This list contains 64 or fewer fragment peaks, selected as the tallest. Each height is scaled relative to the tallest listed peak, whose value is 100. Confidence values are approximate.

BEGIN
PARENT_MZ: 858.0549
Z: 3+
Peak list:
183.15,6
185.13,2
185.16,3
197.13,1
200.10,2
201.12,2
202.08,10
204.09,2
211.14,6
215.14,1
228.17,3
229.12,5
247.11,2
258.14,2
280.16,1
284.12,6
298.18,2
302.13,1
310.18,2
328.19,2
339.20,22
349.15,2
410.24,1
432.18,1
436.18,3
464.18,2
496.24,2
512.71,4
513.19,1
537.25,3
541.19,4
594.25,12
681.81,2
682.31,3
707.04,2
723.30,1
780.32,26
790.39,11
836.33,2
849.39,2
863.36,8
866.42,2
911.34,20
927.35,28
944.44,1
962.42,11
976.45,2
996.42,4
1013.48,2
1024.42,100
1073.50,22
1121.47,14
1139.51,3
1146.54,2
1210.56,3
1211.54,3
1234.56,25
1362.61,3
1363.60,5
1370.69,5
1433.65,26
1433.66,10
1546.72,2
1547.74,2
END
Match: C(pyrocam)YPHPGSELPLQALVM(ox)GEGTC(cam)EK (leaning)
Precursor neutral mass: 2571.143 Da
Peak identities:
436.18,y3
594.25,y5
723.30,y6
780.32,y7
927.35,y8
464.18,y8++
1139.51,y10
541.19,b4
911.34,b8
1024.42,b9
512.71,b9++
1121.47,b10
1234.56,b11
1362.61,b12
681.81,b12++
1433.65,b13
1546.72,b14
258.14,y2-H2O
863.36,y8-CH4SO
432.18,y8-CH4SO++
962.42,y9-CH4SO
1146.54,y11-CH4SO
1433.66,y13-H2O
513.19,a4
996.42,a9
183.15,LP-CO internal
185.13,AL internal
200.10,QA internal
211.14,LP internal
247.11,VM(ox) internal
339.20,PLQ internal
410.24,PLQA internal

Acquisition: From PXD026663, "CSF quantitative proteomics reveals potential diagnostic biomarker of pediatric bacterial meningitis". The sample was obtained from Homo sapiens. Sample details: material: cerebrospinal fluid. Protease: trypsin. Instrument | Q Exactive. These are deconvoluted peaks, so an ion of higher charge, the precursor included, can appear at its 1+ m/z.